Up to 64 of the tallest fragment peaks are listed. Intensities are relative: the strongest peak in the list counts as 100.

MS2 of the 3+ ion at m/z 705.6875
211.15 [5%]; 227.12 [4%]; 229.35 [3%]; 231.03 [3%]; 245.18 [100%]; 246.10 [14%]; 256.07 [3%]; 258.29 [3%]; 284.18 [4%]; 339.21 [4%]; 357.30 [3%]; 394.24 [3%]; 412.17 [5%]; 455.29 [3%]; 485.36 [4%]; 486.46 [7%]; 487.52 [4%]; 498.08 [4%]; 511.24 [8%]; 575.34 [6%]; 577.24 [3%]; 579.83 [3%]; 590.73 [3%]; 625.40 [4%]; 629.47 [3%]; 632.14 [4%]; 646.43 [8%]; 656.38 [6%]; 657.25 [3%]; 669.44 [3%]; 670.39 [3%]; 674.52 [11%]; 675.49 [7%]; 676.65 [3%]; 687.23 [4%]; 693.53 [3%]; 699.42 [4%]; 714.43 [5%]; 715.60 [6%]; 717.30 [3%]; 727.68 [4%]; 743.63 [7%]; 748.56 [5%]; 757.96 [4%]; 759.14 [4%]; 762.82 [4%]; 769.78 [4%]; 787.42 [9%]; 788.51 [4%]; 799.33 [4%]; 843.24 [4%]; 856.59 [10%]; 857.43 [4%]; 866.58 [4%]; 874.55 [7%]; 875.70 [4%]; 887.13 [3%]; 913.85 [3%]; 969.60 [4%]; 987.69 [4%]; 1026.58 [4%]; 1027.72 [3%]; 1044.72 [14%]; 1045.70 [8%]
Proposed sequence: YPDAQVISLGIGDTTEPIPE, probability 90%
PTMs: none
Molecular formula: C94H147N21O34
Explained intensity: 49%
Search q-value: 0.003
Protein's organism: Arabidopsis thaliana
Termini: one end was not made by the enzyme
Order not fixed by the main ion series: Y1-Q5, I11-E16, P17-I18, P19-E20
Labelled peaks: 245.18: y2, 455.29: y4, 575.34: b5, 646.43: a6, 674.52: b6, 787.42: b7, 788.51: b7 isotope, 856.59: b8-H2O, 857.43: b8-H2O isotope, 874.55: b8, 875.70: b8 isotope, 969.60: b9-H2O, 987.69: b9, 1026.58: b10-H2O, 1044.72: b10, 1045.70: b10 isotope

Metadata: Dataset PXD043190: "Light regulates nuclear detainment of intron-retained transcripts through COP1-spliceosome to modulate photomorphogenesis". The sample was prepared from Arabidopsis thaliana. Recorded for this sample: genotype: DCS4 overexpression (Flag tag); treatment: immunoprecipitation bait DCS4 (Flag tag). Cleavage enzyme: trypsin. MS/MS on Orbitrap Fusion, fragmentation by HCD. Fragment tolerance: 0.5 m/z.